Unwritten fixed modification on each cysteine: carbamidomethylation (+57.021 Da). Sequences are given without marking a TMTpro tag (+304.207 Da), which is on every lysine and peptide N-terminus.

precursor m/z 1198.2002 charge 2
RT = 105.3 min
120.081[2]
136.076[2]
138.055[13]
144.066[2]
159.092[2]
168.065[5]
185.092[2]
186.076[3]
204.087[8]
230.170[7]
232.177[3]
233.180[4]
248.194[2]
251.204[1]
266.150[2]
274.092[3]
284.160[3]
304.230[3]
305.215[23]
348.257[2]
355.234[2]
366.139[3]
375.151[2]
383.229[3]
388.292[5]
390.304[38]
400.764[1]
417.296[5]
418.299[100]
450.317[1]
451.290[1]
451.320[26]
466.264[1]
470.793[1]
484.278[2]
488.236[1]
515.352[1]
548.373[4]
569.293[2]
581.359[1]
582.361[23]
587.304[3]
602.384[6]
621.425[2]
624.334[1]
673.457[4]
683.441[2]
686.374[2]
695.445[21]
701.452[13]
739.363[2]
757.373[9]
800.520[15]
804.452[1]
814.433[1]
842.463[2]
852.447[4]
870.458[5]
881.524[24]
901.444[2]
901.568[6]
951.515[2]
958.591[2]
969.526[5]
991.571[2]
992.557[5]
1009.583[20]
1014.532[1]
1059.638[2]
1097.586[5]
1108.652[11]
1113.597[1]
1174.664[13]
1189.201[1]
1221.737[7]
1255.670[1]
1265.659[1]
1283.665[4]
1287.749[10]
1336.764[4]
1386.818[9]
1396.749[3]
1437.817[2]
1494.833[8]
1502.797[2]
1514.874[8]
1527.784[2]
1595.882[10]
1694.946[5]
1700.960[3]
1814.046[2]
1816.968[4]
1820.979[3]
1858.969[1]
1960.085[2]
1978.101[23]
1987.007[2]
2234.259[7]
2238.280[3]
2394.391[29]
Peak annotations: 451.320 y1 +K; 582.361 y2 +M; 695.445 y3 +L; 881.524 y4 +W; 1009.583 y5 +Q; 1108.652 y6 +V; 1221.737 y7 +I; 1336.764 y8 +D; 1437.817 y9 +T; 1494.833 y10 +G; 1595.882 y11 +T; 1694.946 y12 +V; 1978.101 y15 +PSV; 418.299 b1 +I; 515.352 b2 +P; 602.384 b3 +S; 701.452 b4 +V; 800.520 b5 +V; 901.568 b6 +T; 958.591 b7 +G; 1059.638 b8 +T; 1174.664 b9 +D; 1287.749 b10 +I; 1386.818 b11 +V; 1514.874 b12 +Q; 1700.960 b13 +W; 1814.046 b14 +L; 992.557 y5-NH3; 1960.085 y15-H2O; 683.441 b4-H2O; 390.304 a1; 673.457 a4; 1189.201 p-H2O++; 185.092 int PS; 266.150 int PSV-H2O; 284.160 int PSV; 375.151 int TGTD; 383.229 int PSVV; 484.278 int PSVVT; 159.092 imm. W; 305.215 intact tag
Rank 1: IPSVVTGTDIVQWLMK (prob. 0.99)
Mods: only the fixed ones | Calculated monoisotopic mass: 2394.3842 Da | Precursor mass error: +0.7 ppm | Observed mass: 2394.386 Da

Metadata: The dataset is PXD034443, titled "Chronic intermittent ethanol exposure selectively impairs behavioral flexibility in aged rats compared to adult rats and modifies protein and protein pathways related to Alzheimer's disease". The sample under study is from Rattus norvegicus. Recorded for this sample: material: hippocampus; time: aged (70 weeks old at start); tmt mix: ethanol gavage and water gavage rats; fraction: 23. The proteins underwent trypsin digestion. MS/MS acquired on Q Exactive HF.